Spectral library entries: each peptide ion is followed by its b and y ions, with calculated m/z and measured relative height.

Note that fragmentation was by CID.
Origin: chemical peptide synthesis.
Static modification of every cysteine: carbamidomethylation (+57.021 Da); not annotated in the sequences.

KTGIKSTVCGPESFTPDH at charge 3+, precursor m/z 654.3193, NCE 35
<peaks>
1492.75; 1 = b14
1433.60; 1 = y13
1346.57; 1 = y12
1345.68; 1 = b13
1245.52; 1 = y11
1146.45; 11 = y10
1129.60; 3 = b11
1032.55; 11 = b10
986.42; 21 = y9
975.53; 7 = b9
929.40; 17 = y8
916.93; 100 = y17 2+
903.44; 39 = b17 2+
866.40; 29 = y16 2+
837.89; 2 = y15 2+
832.35; 6 = y7
815.50; 18 = b8
797.40; 26 = b15 2+
781.35; 8 = y14 2+
746.88; 12 = b14 2+
717.30; 2 = y13 2+
716.43; 3 = b7
703.30; 24 = y6
673.79; 5 = y12 2+
673.34; 5 = b13 2+
629.83; 20 = b12 2+
623.26; 7 = y11 2+
616.27; 12 = y5
615.38; 2 = b6
573.73; 15 = y10 2+
565.31; 4 = b11 2+
528.35; 7 = b5
516.78; 6 = b10 2+
493.71; 8 = y9 2+
488.27; 6 = b9 2+
469.20; 14 = y4
465.20; 26 = y8 2+
416.68; 4 = y7 2+
408.25; 2 = b8 2+
400.26; 9 = b4
368.16; 21 = y3
352.16; 1 = y6 2+
308.19; 1 = b6 2+
287.17; 1 = b3
271.10; 2 = y2
264.68; 1 = b5 2+
235.11; 5 = y4 2+
230.15; 1 = b2
</peaks>

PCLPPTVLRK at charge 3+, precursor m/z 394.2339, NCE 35
<peaks>
810.52; 9 = y7
765.40; 5 = b7
713.47; 12 = y6
666.33; 21 = b6
616.41; 37 = y5
565.28; 1 = b5
542.32; 68 = y9 2+
517.79; 55 = b9 2+
515.37; 67 = y4
468.23; 64 = b4
462.31; 58 = y8 2+
416.30; 100 = y3
405.76; 48 = y7 2+
371.17; 50 = b3
357.24; 27 = y6 2+
303.21; 19 = y2
258.19; 73 = y4 2+
258.09; 73 = b2
208.65; 8 = y3 2+
147.11; 10 = y1
</peaks>

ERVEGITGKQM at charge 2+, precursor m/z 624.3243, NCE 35
<peaks>
1118.60; 2 = y10
970.53; 80 = b9
962.50; 1 = y9
863.43; 15 = y8
842.44; 15 = b8
785.42; 14 = b7
734.39; 13 = y7
684.37; 32 = b6
677.37; 4 = y6
571.28; 16 = b5
564.28; 19 = y5
559.80; 87 = y10 2+
549.80; 100 = b10 2+
514.26; 39 = b4
485.77; 27 = b9 2+
463.23; 10 = y4
432.22; 6 = y8 2+
406.21; 5 = y3
393.21; 1 = b7 2+
385.22; 21 = b3
339.19; 3 = y6 2+
286.15; 5 = b2
286.15; 5 = b5 2+
278.12; 11 = y2
</peaks>

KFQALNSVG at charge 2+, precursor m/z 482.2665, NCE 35
<peaks>
888.49; 1 = b8
835.43; 1 = y8
789.43; 33 = b7
702.39; 17 = b6
688.36; 3 = y7
588.35; 46 = b5
560.30; 12 = y6
489.27; 3 = y5
475.27; 2 = b4
444.75; 100 = b8 2+
404.23; 15 = b3
395.22; 21 = b7 2+
376.18; 23 = y4
351.70; 1 = b6 2+
276.17; 2 = b2
262.14; 6 = y3
238.14; 1 = b4 2+
175.11; 4 = y2
</peaks>

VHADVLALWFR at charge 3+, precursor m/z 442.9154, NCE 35
<peaks>
1005.55; 1 = b9
819.47; 10 = b8
805.47; 1 = y6
706.39; 53 = b7
692.39; 18 = y5
635.35; 21 = b6
621.35; 28 = y4
614.34; 1 = y10 2+
576.81; 3 = b10 2+
545.81; 1 = y9 2+
522.27; 12 = b5
510.29; 2 = y8 2+
508.27; 100 = y3
503.28; 22 = b9 2+
452.77; 1 = y7 2+
423.20; 1 = b4
410.24; 78 = b8 2+
403.24; 2 = y6 2+
353.70; 33 = b7 2+
346.70; 21 = y5 2+
322.19; 21 = y2
318.18; 10 = b6 2+
311.18; 41 = y4 2+
308.17; 1 = b3
254.64; 9 = y3 2+
237.13; 1 = b2
212.10; 1 = b4 2+
175.12; 3 = y1
</peaks>

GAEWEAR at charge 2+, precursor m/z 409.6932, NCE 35
<peaks>
690.32; 19 = y5
644.27; 3 = b6
573.23; 7 = b5
561.28; 46 = y4
444.19; 9 = b4
381.18; 4 = y6 2+
375.20; 100 = y3
345.66; 34 = y5 2+
281.14; 2 = y4 2+
258.11; 9 = b3
246.16; 15 = y2
175.12; 9 = y1
129.07; 13 = b2
</peaks>

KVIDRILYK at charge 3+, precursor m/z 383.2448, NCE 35
<peaks>
920.56; 1 = y7
838.55; 1 = b7
807.47; 1 = y6
725.47; 1 = b6
692.45; 1 = y5
612.38; 1 = b5
536.34; 1 = y4
510.32; 100 = y8 2+
460.78; 59 = y7 2+
456.28; 1 = b4
423.26; 1 = y3
419.78; 2 = b7 2+
404.24; 2 = y6 2+
363.24; 1 = b6 2+
346.73; 14 = y5 2+
341.25; 1 = b3
310.18; 3 = y2
306.70; 1 = b5 2+
268.68; 1 = y4 2+
228.64; 1 = b4 2+
228.17; 1 = b2
212.13; 1 = y3 2+
171.13; 1 = b3 2+
147.11; 3 = y1
</peaks>

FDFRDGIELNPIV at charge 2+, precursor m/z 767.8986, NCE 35
<peaks>
1417.71; 1 = b12
1387.72; 1 = y12
1304.63; 1 = b11
1272.69; 1 = y11
1207.57; 70 = b10
1125.63; 1 = y10
1093.53; 31 = b9
980.45; 10 = b8
969.53; 1 = y9
854.50; 2 = y8
851.40; 16 = b7
797.48; 1 = y7
738.32; 1 = b6
709.36; 100 = b12 2+
694.36; 1 = y12 2+
684.39; 6 = y6
681.30; 3 = b5
652.82; 55 = b11 2+
636.85; 8 = y11 2+
604.29; 7 = b10 2+
566.27; 3 = b4
563.32; 1 = y10 2+
555.35; 2 = y5
547.27; 1 = b9 2+
490.73; 1 = b8 2+
442.27; 12 = y4
426.21; 1 = b7 2+
410.17; 1 = b3
328.22; 25 = y3
263.10; 1 = b2
231.17; 1 = y2
</peaks>

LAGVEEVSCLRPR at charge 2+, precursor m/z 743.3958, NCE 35
<peaks>
1372.70; 1 = y12
1311.67; 9 = b12
1301.66; 2 = y11
1244.64; 5 = y10
1214.62; 68 = b11
1145.57; 20 = y9
1058.52; 6 = b10
1016.53; 12 = y8
945.43; 6 = b9
887.49; 29 = y7
788.42; 34 = y6
785.40; 3 = b8
701.39; 14 = y5
698.37; 100 = b7
686.85; 46 = y12 2+
656.34; 2 = b12 2+
651.34; 91 = y11 2+
622.82; 18 = y10 2+
599.30; 10 = b6
573.29; 13 = y9 2+
541.36; 13 = y4
508.77; 66 = y8 2+
470.26; 6 = b5
444.25; 45 = y7 2+
428.27; 9 = y3
394.71; 7 = y6 2+
341.22; 9 = b4
272.17; 43 = y2
242.15; 10 = b3
</peaks>

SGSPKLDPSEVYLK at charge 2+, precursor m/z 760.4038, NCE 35
<peaks>
1375.75; 1 = y12
1373.69; 8 = b13
1288.71; 4 = y11
1260.61; 11 = b12
1191.66; 3 = y10
1097.55; 17 = b11
1063.57; 30 = y9
998.48; 15 = b10
950.48; 30 = y8
869.44; 1 = b9
835.46; 100 = y7
782.40; 1 = b8
738.40; 2 = y6
688.38; 12 = y12 2+
687.35; 3 = b13 2+
685.35; 59 = b7
651.37; 1 = y5
644.86; 71 = y11 2+
630.81; 5 = b12 2+
596.33; 7 = y10 2+
570.32; 9 = b6
549.28; 5 = b11 2+
532.29; 1 = y9 2+
522.33; 11 = y4
499.74; 4 = b10 2+
457.24; 2 = b5
435.22; 1 = b9 2+
423.26; 10 = y3
391.71; 1 = b8 2+
343.18; 1 = b7 2+
329.15; 1 = b4
260.20; 4 = y2
232.09; 1 = b3
</peaks>

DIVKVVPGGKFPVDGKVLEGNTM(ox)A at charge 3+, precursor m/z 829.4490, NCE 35
<peaks>
1931.99; 1 = y19
1832.92; 1 = y18
1678.85; 1 = y16
1493.73; 3 = y14
1451.83; 3 = b14
1346.66; 35 = y13
1336.80; 1 = b13
1249.61; 4 = y12
1237.73; 1 = b12
1150.54; 13 = y11
1140.68; 12 = b11
1129.61; 7 = y22 2+
1125.63; 28 = b22 2+
1080.08; 8 = y21 2+
1075.10; 29 = b21 2+
1035.51; 45 = y10
1018.08; 15 = b20 2+
1016.03; 44 = y20 2+
993.61; 23 = b10
989.57; 53 = b19 2+
978.49; 3 = y9
966.50; 53 = y19 2+
925.05; 39 = b18 2+
916.96; 97 = y18 2+
868.51; 18 = b17 2+
868.44; 18 = y17 2+
865.51; 6 = b9
850.40; 5 = y8
811.42; 17 = y15 2+
808.49; 100 = b8
751.47; 21 = b7
751.33; 21 = y7
747.37; 29 = y14 2+
726.42; 65 = b14 2+
673.83; 25 = y13 2+
668.90; 10 = b13 2+
654.42; 65 = b6
638.24; 11 = y6
625.31; 2 = y12 2+
619.37; 5 = b12 2+
575.77; 1 = y11 2+
570.84; 34 = b11 2+
555.35; 32 = b5
518.26; 1 = y10 2+
509.20; 10 = y5
497.31; 5 = b10 2+
489.75; 1 = y9 2+
456.28; 8 = b4
452.18; 1 = y4
433.26; 1 = b9 2+
376.24; 1 = b7 2+
338.14; 5 = y3
328.19; 11 = b3
278.18; 1 = b5 2+
237.09; 2 = y2
</peaks>

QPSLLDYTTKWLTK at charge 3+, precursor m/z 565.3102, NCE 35
<peaks>
1155.60; 1 = y9
1147.60; 1 = b10
1040.58; 1 = y8
1019.50; 1 = b9
918.46; 1 = b8
877.51; 1 = y7
817.41; 1 = b7
783.43; 1 = y13 2+
776.47; 3 = y6
774.41; 3 = b13 2+
734.91; 44 = y12 2+
723.89; 1 = b12 2+
691.39; 7 = y11 2+
675.42; 2 = y5
667.34; 1 = b11 2+
654.35; 1 = b6
634.85; 100 = y10 2+
578.31; 32 = y9 2+
574.30; 1 = b10 2+
547.32; 22 = y4
539.32; 2 = b5
520.79; 53 = y8 2+
439.26; 4 = y7 2+
426.23; 1 = b4
388.74; 2 = y6 2+
361.24; 1 = y3
338.21; 1 = y5 2+
313.15; 1 = b3
274.17; 1 = y4 2+
248.16; 2 = y2
226.12; 1 = b2
181.13; 1 = y3 2+
</peaks>

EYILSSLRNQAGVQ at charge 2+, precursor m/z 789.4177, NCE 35
<peaks>
1431.76; 30 = b13
1332.69; 10 = b12
1285.72; 2 = y12
1275.67; 35 = b11
1204.63; 22 = b10
1172.64; 9 = y11
1076.57; 8 = b9
1059.55; 22 = y10
972.52; 12 = y9
962.53; 18 = b8
885.49; 10 = y8
806.43; 3 = b7
772.41; 38 = y7
724.90; 5 = y13 2+
716.38; 100 = b13 2+
693.35; 8 = b6
666.85; 32 = b12 2+
643.36; 8 = y12 2+
638.34; 10 = b11 2+
616.30; 15 = y6
606.31; 4 = b5
602.82; 2 = b10 2+
586.82; 4 = y11 2+
538.79; 1 = b9 2+
530.28; 3 = y10 2+
519.28; 5 = b4
502.26; 6 = y5
443.25; 1 = y8 2+
406.20; 14 = b3
386.71; 1 = y7 2+
374.20; 10 = y4
303.17; 7 = y3
293.11; 4 = b2
246.14; 4 = y2
</peaks>